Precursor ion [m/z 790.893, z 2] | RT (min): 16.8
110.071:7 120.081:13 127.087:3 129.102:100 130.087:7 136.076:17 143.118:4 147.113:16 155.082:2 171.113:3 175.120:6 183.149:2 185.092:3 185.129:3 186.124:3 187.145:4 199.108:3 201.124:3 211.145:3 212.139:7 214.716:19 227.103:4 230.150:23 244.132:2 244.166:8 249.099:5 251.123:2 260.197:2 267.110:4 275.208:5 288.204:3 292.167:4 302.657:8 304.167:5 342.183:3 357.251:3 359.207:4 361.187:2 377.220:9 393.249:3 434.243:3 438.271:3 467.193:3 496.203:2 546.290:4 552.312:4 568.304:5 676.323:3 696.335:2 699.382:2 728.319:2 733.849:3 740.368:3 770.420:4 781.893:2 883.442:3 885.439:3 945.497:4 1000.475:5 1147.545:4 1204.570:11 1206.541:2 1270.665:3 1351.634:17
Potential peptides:
1. TKFGFDDAFNYKK (secure, 99%)
Calculated monoisotopic mass: 1579.7671 Da
Precursor neutral mass: 1579.771 Da
Identified fragments: y(1)-H2O = 129.102; b(2) = 230.150; imm Y = 136.076; y(11) = 1351.634; y(1) = 147.113; imm F = 120.081; y(10) = 1204.570; b(3) = 377.220; y(1)-NH3 = 130.087; b(2)-H2O = 212.139; y(8) = 1000.475; y(2) = 275.208; y(4) = 552.312; y(6) = 770.420; b(3)-H2O = 359.207; y(9) = 1147.545; y(7) = 885.439; b(4) = 434.243; y(3) = 438.271; y(12)++ = 740.368; y(11)++ = 676.323; internal-FGFD = 467.193; y(5) = 699.382; b(6) = 696.335; precursor-H2O++ = 781.893

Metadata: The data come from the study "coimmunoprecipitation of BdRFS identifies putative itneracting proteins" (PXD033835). Organism(s): Brachypodium distachyon. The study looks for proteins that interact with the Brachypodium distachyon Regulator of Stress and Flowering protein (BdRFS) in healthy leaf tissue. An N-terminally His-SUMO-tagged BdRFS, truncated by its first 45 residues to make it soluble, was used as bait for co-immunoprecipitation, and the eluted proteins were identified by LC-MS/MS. Experimental condition: material: leaf; health: healthy; extract: co-immunoprecipitation eluate, in-gel trypsin digest. Protein digestion was performed with trypsin. Data were collected with HCD fragmentation on Q Exactive HF.